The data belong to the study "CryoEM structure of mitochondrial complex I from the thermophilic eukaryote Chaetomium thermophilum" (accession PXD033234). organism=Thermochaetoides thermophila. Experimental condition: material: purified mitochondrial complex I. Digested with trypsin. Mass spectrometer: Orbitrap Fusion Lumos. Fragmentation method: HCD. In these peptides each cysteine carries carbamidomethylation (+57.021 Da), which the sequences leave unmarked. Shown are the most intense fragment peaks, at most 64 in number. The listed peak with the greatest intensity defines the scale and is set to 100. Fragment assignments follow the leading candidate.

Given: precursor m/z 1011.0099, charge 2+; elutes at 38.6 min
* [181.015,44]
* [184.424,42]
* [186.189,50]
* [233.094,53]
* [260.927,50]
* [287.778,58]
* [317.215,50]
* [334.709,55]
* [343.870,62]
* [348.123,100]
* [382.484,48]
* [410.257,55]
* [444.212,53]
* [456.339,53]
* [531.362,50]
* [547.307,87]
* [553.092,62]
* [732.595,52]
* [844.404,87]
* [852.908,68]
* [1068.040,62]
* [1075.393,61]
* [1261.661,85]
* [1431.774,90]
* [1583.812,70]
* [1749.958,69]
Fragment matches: 233.094 = a2 | 317.215 = y3 | 348.123 = b3 | 547.307 = y5 | 844.404 = b15-NH3²⁺ | 852.908 = b15²⁺ | 1261.661 = y11 | 1431.774 = y13
Best match: MESLEGLTDKQIEETVAK (fairly high)
PTMs: none; Elemental formula: C85H145N21O33S; Calculated mass: 2020.0034 Da; Mass error: +0.9 ppm; Explained intensity: 38%; Bond coverage: 5 of 17; Protein's organism: Chaetomium thermophilum